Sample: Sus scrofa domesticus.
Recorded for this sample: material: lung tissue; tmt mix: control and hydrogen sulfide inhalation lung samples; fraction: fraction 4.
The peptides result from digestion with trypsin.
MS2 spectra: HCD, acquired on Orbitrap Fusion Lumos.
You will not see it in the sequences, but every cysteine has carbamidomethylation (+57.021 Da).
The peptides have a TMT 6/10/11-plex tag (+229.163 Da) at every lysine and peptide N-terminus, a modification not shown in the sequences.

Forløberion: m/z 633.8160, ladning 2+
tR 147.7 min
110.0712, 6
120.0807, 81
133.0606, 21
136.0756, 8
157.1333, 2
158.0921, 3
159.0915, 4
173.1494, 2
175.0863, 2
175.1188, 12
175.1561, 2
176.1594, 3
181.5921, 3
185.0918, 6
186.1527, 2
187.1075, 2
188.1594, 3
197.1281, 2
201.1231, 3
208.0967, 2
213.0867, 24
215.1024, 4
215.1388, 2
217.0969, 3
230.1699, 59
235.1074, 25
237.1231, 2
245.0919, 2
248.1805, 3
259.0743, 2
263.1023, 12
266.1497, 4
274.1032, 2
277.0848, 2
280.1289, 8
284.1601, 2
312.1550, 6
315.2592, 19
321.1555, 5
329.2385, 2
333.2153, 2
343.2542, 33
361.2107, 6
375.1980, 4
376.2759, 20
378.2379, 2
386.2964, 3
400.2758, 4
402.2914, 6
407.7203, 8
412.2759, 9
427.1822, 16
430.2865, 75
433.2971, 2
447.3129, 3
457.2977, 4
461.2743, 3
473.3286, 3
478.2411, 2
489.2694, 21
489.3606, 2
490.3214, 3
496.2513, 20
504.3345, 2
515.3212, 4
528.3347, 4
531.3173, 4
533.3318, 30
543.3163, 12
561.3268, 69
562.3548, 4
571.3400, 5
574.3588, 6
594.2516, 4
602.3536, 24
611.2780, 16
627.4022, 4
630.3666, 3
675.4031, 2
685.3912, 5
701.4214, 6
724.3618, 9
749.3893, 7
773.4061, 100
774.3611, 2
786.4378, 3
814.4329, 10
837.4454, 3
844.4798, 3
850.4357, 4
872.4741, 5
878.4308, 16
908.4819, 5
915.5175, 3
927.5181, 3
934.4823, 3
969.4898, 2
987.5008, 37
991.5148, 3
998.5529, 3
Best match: ISMPDVDFN (99%)
Modifications: only the fixed ones; Formula: C53[13C]4H88N11[15N]O18S; Cleavages seen: 7 of 8; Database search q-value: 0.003; Cleavage: one end was not made by the enzyme; Order not fixed by the main ion series: P4-D5
Fragment assignments: 120.08 = F immonium | 133.06 = y1 | 185.09 = int(PD-28) | 187.11 = int(DV-28) | 213.09 = int(PD) | 215.10 = int(DV) | 230.17 = tag ion | 263.10 = y2-17 | 280.13 = y2 | 312.16 = int(PDV) | 315.26 = a1 | 343.25 = b1 | 402.29 = a2 | 412.28 = b2-18 | 427.18 = int(PDVD) | 430.29 = b2 | 533.33 = a3 | 543.32 = b3-18 | 561.33 = b3 | 773.41 = b5 | 844.48 = a6 | 872.47 = b6 | 969.49 = b7-18 | 987.50 = b7